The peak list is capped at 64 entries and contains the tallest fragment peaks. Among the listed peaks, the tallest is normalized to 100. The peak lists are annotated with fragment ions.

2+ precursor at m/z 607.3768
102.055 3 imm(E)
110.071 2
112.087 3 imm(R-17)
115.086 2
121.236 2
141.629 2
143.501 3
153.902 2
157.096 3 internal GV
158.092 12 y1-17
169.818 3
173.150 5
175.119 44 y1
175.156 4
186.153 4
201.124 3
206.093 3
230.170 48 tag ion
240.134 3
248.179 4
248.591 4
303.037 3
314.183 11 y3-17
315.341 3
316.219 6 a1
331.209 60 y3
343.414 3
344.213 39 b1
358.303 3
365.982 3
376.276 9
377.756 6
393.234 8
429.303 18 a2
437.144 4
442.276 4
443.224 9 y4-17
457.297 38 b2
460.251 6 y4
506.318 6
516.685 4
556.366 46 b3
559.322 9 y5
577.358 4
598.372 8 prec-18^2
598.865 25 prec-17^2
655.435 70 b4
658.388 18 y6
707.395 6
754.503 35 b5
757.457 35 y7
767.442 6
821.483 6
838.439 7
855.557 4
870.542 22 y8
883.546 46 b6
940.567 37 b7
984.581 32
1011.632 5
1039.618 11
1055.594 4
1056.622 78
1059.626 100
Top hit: [+229.1629]-NIVVVEGVR, probability 99%
Modified residues: a TMT 6/10/11-plex tag on the N-terminus | Theoretical neutral mass: 1212.7393 Da | Precursor error: -0.2 ppm | Backbone bonds with an ion: 8 of 8 | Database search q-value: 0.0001 | Source protein: Trifunctional enzyme subunit beta, mitochondrial (HADHB, A0ABI7XL76) | Position in protein: 88-96 | Precursor neutral mass: 1212.739 Da | Order taken from the database: none

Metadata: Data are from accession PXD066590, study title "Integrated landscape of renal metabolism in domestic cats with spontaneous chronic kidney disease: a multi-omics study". Sample from Felis catus. Recorded for this sample: material: kidney medulla. The peptides come from proteins digested with trypsin. Data acquired on Orbitrap Fusion Lumos.